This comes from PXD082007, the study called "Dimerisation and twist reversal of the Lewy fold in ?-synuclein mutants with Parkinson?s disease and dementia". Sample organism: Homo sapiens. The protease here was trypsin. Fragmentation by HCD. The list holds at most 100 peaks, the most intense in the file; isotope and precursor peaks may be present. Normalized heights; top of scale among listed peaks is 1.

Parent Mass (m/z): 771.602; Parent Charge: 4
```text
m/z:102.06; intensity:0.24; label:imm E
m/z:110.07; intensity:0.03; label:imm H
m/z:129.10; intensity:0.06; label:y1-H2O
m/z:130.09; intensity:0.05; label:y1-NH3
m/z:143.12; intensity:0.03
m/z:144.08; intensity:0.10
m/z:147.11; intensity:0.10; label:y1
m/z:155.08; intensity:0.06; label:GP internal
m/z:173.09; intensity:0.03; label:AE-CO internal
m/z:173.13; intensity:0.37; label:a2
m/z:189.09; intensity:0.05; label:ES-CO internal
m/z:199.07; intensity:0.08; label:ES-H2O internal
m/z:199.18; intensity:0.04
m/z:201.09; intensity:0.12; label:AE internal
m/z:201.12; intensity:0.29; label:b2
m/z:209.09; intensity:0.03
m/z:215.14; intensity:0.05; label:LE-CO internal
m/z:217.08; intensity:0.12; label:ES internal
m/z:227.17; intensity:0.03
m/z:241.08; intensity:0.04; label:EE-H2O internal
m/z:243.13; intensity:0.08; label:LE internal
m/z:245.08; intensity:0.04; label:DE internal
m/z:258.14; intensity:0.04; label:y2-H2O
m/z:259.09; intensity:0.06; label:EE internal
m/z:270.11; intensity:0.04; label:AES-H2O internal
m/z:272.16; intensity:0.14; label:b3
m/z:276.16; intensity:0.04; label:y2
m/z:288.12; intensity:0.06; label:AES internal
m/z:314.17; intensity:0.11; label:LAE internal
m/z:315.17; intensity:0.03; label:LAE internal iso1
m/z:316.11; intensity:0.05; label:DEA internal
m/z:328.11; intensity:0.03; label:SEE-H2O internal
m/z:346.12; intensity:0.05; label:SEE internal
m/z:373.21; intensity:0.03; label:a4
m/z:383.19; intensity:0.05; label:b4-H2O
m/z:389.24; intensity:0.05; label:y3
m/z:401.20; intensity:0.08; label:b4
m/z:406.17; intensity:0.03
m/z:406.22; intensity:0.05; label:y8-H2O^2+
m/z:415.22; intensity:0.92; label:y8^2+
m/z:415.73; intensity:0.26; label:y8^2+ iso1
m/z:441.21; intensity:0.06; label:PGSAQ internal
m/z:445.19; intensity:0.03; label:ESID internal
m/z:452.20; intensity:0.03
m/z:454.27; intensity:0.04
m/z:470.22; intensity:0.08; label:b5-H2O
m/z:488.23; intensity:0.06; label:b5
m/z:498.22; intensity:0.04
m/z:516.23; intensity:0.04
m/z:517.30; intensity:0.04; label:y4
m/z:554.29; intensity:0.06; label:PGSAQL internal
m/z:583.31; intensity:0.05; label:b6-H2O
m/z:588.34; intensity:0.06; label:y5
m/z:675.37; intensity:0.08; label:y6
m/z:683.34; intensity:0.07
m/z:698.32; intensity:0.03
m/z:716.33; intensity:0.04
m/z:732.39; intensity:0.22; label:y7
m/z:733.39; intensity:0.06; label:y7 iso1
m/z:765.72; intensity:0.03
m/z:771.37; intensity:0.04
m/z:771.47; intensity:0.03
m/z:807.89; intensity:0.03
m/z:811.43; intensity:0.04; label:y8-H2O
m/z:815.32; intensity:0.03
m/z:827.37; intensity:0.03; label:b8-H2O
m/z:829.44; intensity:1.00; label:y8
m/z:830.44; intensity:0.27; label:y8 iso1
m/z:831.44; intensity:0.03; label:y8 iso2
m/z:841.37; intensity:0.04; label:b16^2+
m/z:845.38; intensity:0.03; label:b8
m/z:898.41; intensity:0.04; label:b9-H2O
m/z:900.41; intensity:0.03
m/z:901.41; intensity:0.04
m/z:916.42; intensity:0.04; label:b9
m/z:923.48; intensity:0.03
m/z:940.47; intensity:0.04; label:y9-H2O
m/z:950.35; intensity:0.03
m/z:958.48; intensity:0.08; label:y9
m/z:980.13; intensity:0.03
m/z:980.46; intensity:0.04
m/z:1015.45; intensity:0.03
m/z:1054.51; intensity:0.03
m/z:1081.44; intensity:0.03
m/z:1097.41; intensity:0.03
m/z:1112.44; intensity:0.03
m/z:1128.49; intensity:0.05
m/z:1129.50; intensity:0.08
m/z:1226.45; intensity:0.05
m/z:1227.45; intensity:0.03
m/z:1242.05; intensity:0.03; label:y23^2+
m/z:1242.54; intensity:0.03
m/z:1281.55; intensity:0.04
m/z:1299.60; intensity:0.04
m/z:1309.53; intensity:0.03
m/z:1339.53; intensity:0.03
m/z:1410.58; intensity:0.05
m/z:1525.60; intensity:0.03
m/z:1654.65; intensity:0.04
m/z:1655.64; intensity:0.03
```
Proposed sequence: SLAESIDEALNC(+57.02)HPSGPMSEEPGSAQLEK
Match confidence: 99%
Chemical formula: C127H203N35O50S2 | Theoretical neutral mass: 3082.3859 Da | Backbone bonds with an ion: 17 of 28 | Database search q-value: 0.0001 | From protein: IQ motif and SEC7 domain-containing protein 2 (IQSEC2, Q5JU85) | Residues: 470-498 | Taxon: Homo sapiens | Stretches of unproven order: S1-L2, D7-E8, L10-G16, P17-E20